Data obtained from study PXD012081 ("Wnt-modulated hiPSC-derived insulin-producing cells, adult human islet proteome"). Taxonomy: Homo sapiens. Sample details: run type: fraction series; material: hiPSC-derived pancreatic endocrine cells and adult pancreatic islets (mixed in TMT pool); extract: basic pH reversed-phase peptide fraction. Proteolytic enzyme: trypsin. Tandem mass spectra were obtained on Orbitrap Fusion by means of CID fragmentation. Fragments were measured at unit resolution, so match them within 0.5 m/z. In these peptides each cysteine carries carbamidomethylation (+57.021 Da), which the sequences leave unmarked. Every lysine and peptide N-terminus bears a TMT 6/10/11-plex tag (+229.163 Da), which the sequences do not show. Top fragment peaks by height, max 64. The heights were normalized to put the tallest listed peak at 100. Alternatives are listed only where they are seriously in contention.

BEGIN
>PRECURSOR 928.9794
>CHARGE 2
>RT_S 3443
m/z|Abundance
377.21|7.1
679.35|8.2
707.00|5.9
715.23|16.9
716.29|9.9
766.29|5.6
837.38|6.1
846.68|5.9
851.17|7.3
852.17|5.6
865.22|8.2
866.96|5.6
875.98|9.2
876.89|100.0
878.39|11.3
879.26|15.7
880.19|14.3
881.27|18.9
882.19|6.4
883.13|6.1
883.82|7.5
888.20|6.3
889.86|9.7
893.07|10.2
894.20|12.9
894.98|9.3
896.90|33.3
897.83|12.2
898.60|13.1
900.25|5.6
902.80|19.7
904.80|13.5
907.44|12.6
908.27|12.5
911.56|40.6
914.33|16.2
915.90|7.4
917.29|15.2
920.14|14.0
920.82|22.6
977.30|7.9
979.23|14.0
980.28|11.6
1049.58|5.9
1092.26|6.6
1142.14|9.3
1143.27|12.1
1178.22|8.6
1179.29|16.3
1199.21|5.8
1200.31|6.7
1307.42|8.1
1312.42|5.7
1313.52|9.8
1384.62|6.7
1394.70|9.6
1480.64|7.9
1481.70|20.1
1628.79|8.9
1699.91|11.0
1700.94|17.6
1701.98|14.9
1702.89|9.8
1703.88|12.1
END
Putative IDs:
1) FSSQSNVYGLAGGAGGR (90%)
Mods: only the fixed ones | Elemental formula: C77[13C]4H126N23[15N]O26 | Monoisotopic mass: 1855.9380 Da | Mass error: +3.4 ppm | Intensity explained: 14% | Cleavages seen: 8 of 16 | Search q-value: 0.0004 | Protein match: KICSTOR complex protein kaptin (KPTN, Q9Y664) | Location: 22-38 | Taxon: Homo sapiens | Order not shown by the fragments: S2-Q4, A11-R17
Labelled peaks: y9 (715.23); b7 (979.23); y10 (878.39); y9 iso1 (716.29); b8 (1142.14); y13 (1178.22); b4 (679.35); y11 (977.30); b1 (377.21); b9 (1199.21); b10 (1312.42); b5 (766.29)